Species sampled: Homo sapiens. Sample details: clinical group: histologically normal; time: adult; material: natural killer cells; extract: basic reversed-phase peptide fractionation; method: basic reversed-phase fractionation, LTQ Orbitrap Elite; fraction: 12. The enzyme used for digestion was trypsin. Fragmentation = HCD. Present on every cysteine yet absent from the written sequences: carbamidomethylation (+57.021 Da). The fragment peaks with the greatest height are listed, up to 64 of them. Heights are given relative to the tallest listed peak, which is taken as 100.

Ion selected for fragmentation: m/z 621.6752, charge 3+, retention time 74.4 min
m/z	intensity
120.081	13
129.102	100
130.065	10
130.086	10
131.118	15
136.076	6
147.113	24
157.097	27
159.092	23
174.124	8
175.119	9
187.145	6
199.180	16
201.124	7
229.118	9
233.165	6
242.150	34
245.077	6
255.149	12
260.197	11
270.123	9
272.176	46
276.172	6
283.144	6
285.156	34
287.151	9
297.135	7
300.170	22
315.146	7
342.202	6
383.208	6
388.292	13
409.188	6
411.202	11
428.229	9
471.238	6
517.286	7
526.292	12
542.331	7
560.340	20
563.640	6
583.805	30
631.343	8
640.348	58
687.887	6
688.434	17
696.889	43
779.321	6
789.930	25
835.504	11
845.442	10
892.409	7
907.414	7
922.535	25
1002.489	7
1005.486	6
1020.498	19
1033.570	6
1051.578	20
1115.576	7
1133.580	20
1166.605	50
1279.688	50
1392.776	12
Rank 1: [Carbamyl]-LQWLLDESFKGDKIK
Confidence in the match: 99%
Monoisotopic mass: 1861.9938 Da
Precursor mass error: +5.3 ppm
Intensity explained: 76%
Bond coverage: 13 of 14
Protein: Endoplasmic reticulum aminopeptidase 1 (ERAP1, Q9NZ08)
Residues: 814-828
Protein's organism: Homo sapiens
Measured neutral mass: 1862.004 Da
Residues whose order the peaks leave open: G11-D12
Fragment annotation: F immonium (120.081), a1 (129.102), y1-NH3 (130.086), y1 (147.113), b1 (157.097), W immonium (159.092), internal LD-CO (201.124), internal LD (229.118), internal DE (245.077), y2 (260.197), internal WL-CO (272.176), internal FK (276.172), b2 (285.156), internal QW-CO (287.151), internal WL (300.170), internal QW (315.146), internal LLD (342.202), y3 (388.292), internal QWL (428.229), b3 (471.238), y9-H2O^2+ (517.286), y9^2+ (526.292), y5-H2O (542.331), y5 (560.340), y10^2+ (583.805), y11-H2O^2+ (631.343), y11^2+ (640.348), y12-H2O^2+ (687.887), y6 (688.434), y12^2+ (696.889), y13^2+ (789.930), y7 (835.504), y14-NH3^2+ (845.442), y8 (922.535), y9-H2O (1033.570), y9 (1051.578), y10 (1166.605), y11 (1279.688), y12 (1392.776)